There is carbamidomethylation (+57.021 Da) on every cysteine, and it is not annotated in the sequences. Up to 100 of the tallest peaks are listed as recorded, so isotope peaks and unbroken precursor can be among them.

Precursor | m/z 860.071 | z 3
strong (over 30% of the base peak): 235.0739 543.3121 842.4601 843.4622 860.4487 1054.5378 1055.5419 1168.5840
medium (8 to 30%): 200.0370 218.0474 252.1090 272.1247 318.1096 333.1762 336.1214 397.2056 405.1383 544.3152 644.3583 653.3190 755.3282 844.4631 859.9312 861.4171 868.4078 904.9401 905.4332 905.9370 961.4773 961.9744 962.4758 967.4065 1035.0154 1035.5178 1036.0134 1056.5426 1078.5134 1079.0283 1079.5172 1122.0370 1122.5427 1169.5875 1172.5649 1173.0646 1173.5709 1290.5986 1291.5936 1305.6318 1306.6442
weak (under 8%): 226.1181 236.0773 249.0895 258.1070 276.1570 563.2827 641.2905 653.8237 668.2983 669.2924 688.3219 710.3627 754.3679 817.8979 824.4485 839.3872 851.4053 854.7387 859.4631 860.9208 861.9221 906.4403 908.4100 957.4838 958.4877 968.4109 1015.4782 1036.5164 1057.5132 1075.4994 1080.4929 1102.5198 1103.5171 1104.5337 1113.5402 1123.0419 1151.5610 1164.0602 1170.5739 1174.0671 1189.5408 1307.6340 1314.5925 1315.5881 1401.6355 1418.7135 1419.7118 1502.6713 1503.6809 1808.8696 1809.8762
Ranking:
1) SM[Oxidation]TSSFLSSSEIHNPDPTTPLGEK - 99%
Modifications: oxidation on M2 | Formula: C109H172N28O42S | Monoisotopic mass: 2577.1905 Da | Matched intensity: 72% | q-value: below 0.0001 | From protein: Reticulon-3 (Rtn3, Q9ES97) | Location: 82-105 | Species: Mus musculus | Measured neutral mass: 2577.191 Da | Order taken from the database: S1-M2, S10-E11, P17-T18, P20-L21, E23-K24
Explained peaks: 235.07 = b2; 236.08 = b2 iso1; 249.09 = int M[Oxidation]T; 252.11 = int HN; 272.12 = b3-CH4SO; 276.16 = y2; 318.11 = b3-H2O; 333.18 = y3; 336.12 = b3; 397.21 = int PTTP; 405.14 = b4-H2O; 543.31 = y5; 544.32 = y5 iso1; 644.36 = y6; 653.32 = y12++; 653.82 = y12++ iso1; 817.90 = y15++; 824.45 = y8-H2O; 842.46 = y8; 843.46 = y8 iso1; 844.46 = y8 iso2; 904.94 = y17++; 908.41 = b17-H2O++; 957.48 = y9; 958.49 = y9 iso1; 961.48 = y18++; 961.97 = y18++ iso1; 962.48 = y18++ iso2; 1035.02 = y19++; 1035.52 = y19++ iso1; 1036.01 = y19++ iso2; 1036.52 = y19++ iso3; 1054.54 = y10; 1055.54 = y10 iso1; 1056.54 = y10 iso2; 1078.51 = y20++; 1113.54 = y21-NH3++; 1122.04 = y21++; 1122.54 = y21++ iso1; 1123.04 = y21++ iso2; 1151.56 = y11-NH3; 1164.06 = y22-NH3++; 1168.58 = y11; 1169.59 = y11 iso1; 1172.56 = y22++; 1173.06 = y22++ iso1; 1173.57 = y22++ iso2; 1174.07 = y22++ iso3; 1305.63 = y12; 1306.64 = y12 iso1; 1418.71 = y13; 1419.71 = y13 iso1; 1808.87 = y17; 1809.88 = y17 iso1

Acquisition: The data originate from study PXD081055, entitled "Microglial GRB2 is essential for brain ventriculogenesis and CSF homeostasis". The sample is from Mus musculus. Sample conditions: material: whole brain; genotype: wild type (Grb2 fl/fl control). The proteins underwent trypsin digestion. The peptide ions were fragmented by HCD; the mass spectrometer was Q Exactive Plus.